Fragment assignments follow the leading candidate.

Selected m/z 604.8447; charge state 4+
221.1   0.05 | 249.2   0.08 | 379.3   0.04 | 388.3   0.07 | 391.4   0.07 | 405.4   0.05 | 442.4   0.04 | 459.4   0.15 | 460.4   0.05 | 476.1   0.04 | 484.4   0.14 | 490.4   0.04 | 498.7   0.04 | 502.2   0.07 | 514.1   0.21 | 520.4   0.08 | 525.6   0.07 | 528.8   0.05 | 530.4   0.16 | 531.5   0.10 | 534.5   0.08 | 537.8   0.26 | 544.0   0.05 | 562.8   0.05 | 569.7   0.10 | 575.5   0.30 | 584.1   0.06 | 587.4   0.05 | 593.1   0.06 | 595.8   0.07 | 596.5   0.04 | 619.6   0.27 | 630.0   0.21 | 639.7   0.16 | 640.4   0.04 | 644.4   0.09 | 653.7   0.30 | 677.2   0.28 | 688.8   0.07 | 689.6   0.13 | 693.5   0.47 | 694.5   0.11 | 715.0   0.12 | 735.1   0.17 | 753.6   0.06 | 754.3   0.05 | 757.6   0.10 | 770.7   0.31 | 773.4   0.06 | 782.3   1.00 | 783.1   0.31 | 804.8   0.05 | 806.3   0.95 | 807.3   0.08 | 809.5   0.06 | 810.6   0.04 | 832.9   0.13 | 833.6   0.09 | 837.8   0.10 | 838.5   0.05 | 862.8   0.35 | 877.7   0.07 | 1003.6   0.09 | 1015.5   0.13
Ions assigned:
388.3 y3 +IQK
459.4 y4 +A
530.4 y5 +A
693.5 y6 +Y
877.7 y8 +AI
534.5 b10²⁺
619.6 b12²⁺ +GI
735.1 b15²⁺ +SSG
770.7 b16²⁺ +A
514.1 b16³⁺
806.3 b17²⁺ +A
862.8 b18²⁺ +I
575.5 b18³⁺
630.0 b19³⁺ +Y
653.7 b20³⁺ +A
1015.5 b21²⁺ +A
677.2 b21³⁺
715.0 b22³⁺ +I
757.6 b23³⁺ +Q
460.4 y4 13C
694.5 y6 13C
Possible sequences:
1. RVAKEEGILAGISSGAAIYAAIQK (confidence 0.99)
PTMs: none
Monoisotopic mass: 2415.3486 Da
Intensity explained: 53%
Cleavages seen: 11 of 23
Source protein: Cysteine synthase (cysK, P63870)
Protein positions: 256-279
Protein's organism: Staphylococcus aureus
Measured neutral mass: 2415.350 Da
Order not shown by the fragments: R1-A10, G11-I12, S13-G15

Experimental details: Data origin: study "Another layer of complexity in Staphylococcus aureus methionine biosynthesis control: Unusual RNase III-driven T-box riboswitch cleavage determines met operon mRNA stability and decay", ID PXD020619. Sample origin: Staphylococcus aureus subsp. aureus str. Newman. Sample conditions: strain: Newman; material: cells; medium: chemically defined medium without methionine; treatment: methionine addition after methionine deprivation; dose: 10 mM methionine; time: 240 min after methionine addition; method: Orbitrap Elite, label-free. Peptides were produced with trypsin as the protease. The data were collected using CID fragmentation. Expect fragment mass errors of up to 0.5 m/z.